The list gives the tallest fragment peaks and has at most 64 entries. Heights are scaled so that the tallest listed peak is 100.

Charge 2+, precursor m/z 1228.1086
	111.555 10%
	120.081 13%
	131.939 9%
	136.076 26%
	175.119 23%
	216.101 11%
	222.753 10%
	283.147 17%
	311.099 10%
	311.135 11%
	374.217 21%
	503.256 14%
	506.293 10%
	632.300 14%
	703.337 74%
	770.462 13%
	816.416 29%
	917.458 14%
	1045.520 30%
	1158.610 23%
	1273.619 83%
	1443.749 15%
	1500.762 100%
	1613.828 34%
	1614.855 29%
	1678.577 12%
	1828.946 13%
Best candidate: YFSGTASQLGGIDLQTIAEEAQR
Certainty: very strong, 99%
Alternative assignments: n/a
Calculated monoisotopic mass: 2454.2027 Da
Matched intensity: 83%
Cleavages seen: 15 of 22
Neutral mass: 2454.203 Da
Order taken from the database: Y1-F2, S3-A6, S7-Q8, G11-I12, A21-Q22
Peak annotations: 120.08 -> imm. F, 136.08 -> imm. Y, 175.12 -> y_1, 283.15 -> a_2, 311.14 -> b_2, 374.22 -> y_3, 503.26 -> y_4, 632.30 -> y_5, 703.34 -> y_6, 816.42 -> y_7, 917.46 -> y_8, 1045.52 -> y_9, 1158.61 -> y_10, 1273.62 -> y_11, 1443.75 -> y_13, 1500.76 -> y_14, 1613.83 -> y_15, 1828.95 -> y_17

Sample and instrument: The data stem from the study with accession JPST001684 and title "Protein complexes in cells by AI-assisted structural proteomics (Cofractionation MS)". Derived from Bacillus subtilis subsp. subtilis str. 168. Sample details: strain: 168. Peptides were produced with trypsin as the protease. Instrument = Q Exactive.